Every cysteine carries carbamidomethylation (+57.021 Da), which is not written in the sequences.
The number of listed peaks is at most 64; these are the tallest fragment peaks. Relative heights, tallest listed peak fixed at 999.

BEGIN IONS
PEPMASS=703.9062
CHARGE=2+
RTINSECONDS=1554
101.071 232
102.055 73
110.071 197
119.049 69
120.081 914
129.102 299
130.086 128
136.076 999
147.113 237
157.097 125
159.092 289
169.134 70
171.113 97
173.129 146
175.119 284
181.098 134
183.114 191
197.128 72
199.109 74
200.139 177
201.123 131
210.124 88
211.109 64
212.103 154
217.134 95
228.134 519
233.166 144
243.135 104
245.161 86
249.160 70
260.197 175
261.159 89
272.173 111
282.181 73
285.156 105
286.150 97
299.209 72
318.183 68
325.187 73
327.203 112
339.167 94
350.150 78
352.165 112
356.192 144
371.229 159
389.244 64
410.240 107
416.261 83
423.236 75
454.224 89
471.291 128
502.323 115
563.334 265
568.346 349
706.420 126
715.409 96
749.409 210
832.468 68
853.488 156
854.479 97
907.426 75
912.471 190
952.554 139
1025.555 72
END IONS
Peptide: AGVQVVFGFIELK
Reliability: 0.99
PTMs: none
Chemical formula: C68H107N15O17
Monoisotopic mass: 1405.7969 Da
Error: +0.6 ppm
Explained intensity: 41%
Bonds covered: 9 of 12
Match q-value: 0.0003
Precursor neutral mass: 1405.798 Da
Order taken from the database: A1-V3, G8-F9
Labelled peaks: 147.11 y1; 260.20 y2; 389.24 y3; 502.32 y4; 706.42 y6; 853.49 y7; 952.55 y8; 228.13 b3; 356.19 b4; 129.10 y1-H2O; 130.09 y1-NH3; 371.23 y3-H2O; 210.12 b3-H2O; 339.17 b4-NH3; 101.07 a2; 200.14 a3; 285.16 internal-GVQ; 318.18 internal-GFI; 327.20 internal-VQV; 352.17 internal-FGF; 102.06 imm. E; 120.08 imm. F

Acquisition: Digested with trypsin. MS/MS on Q Exactive, fragmentation by HCD.